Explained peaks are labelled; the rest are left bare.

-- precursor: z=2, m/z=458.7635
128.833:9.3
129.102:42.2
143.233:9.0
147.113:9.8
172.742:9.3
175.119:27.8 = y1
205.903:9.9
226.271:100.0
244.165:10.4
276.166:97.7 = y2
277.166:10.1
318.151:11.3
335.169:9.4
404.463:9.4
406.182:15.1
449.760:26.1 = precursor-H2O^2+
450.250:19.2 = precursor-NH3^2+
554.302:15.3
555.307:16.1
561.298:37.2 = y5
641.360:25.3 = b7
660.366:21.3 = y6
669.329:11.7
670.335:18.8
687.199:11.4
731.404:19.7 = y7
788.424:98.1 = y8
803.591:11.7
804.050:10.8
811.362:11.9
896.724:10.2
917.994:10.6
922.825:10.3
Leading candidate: KGAVGLDTR (confidence 99%)
Mods: none | Molecular formula: C38H69N13O13 | Intensity explained: 49% | Bond coverage: 6 of 8 | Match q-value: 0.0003 | Observed mass: 915.512 Da | Stretches of unproven order: G5-D7

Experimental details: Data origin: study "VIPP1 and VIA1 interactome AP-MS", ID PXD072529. Species in the dataset: Synechocystis sp. PCC 6803 and Chlamydomonas reinhardtii. The study identifies interaction partners of the chloroplast protein VIA1 and the thylakoid remodelling factor VIPP1, using FLAG and anti-VIPP1 co-immunoprecipitation with mass spectrometry in Chlamydomonas reinhardtii under standard and high light, in wild type and via1 backgrounds, with bead-only or untagged controls. A FLAG IP of a tagged VIA1 ortholog in Synechocystis sp. PCC 6803 tests conservation. The sample: extract: co-immunoprecipitation eluate, in-gel trypsin digest. Digestion: trypsin. Frag. method: HCD.